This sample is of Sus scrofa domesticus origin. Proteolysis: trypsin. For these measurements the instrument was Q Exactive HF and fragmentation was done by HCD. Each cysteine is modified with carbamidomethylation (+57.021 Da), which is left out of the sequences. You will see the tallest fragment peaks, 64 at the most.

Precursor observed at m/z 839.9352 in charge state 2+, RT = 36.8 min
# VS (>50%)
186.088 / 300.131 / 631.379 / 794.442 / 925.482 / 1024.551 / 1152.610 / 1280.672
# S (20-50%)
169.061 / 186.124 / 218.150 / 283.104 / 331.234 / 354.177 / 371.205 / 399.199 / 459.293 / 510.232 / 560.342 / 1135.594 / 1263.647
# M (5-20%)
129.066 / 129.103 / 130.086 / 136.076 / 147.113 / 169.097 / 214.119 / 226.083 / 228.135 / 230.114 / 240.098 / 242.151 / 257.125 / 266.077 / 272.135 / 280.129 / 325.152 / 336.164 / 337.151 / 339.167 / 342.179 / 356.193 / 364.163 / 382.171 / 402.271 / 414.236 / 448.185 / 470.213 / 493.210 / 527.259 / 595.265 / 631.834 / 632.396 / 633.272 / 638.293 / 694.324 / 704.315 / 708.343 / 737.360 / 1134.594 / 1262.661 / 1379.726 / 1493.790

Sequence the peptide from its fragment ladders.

In neutral form, the 2+ precursor at m/z 839.9352 has a mass of 1677.856 Da.

y series, read from the C-terminus, beginning at water plus a proton (19.018):
y1 147.113: +128.095 = K
y2 218.150: +71.037 = A
y3 331.234: +113.084 = L/I
y4 402.271: +71.037 = A
y5 459.293: +57.022 = G
y6 560.342: +101.049 = T
y7 631.379: +71.037 = A
y8 794.442: +163.063 = Y
y9 925.482: +131.040 = M
y10 1024.551: +99.069 = V
y11 1152.610: +128.059 = Q
y12 1280.672: +128.062 = Q
y13 1379.726: +99.054 = V
How far from the last y ion to MH+? 299.14 = an unresolved gap

Here is the b series, read from the N-terminus and starting from a proton (1.007):
b2 186.088: +185.081 = a mass that would fit A + N, or G + Q
b3 300.131: +114.043 = N
b4 399.199: +99.068 = V
b5 527.259: +128.060 = Q

Combined: <gap 185.081>NVQQVMYATGALAK. These steps give only the mass of each gap. L = Leu or Ile.

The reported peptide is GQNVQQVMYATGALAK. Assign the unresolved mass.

Gap 185.081 -> GQ (185.080)
Peptide mass: 1677.851 Da (calculated).

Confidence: 0.99
Ions assigned: 129.066 = internal GA; 129.103 = y1-H2O; 130.086 = y1-NH3; 136.076 = imm. Y; 147.113 = y1; 169.061 = b2-NH3; 186.088 = b2; 186.124 = internal NV-CO; 214.119 = internal NV; 218.150 = y2; 228.135 = internal VQ; 230.114 = internal ATG; 242.151 = internal GAL; 257.125 = internal QQ; 272.135 = a3; 283.104 = b3-NH3; 300.131 = b3; 331.234 = y3; 342.179 = internal QNV; 356.193 = internal VQQ; 371.205 = a4; 382.171 = b4-NH3; 399.199 = b4; 402.271 = y4; 459.293 = y5; 510.232 = b5-NH3; 527.259 = b5; 560.342 = y6; 631.379 = y7; 631.834 = y12-H2O²⁺; 638.293 = b6-NH3; 737.360 = b7-NH3; 794.442 = y8; 925.482 = y9; 1024.551 = y10; 1134.594 = y11-H2O; 1135.594 = y11-NH3; 1152.610 = y11; 1262.661 = y12-H2O; 1263.647 = y12-NH3; 1280.672 = y12; 1379.726 = y13; 1493.790 = y14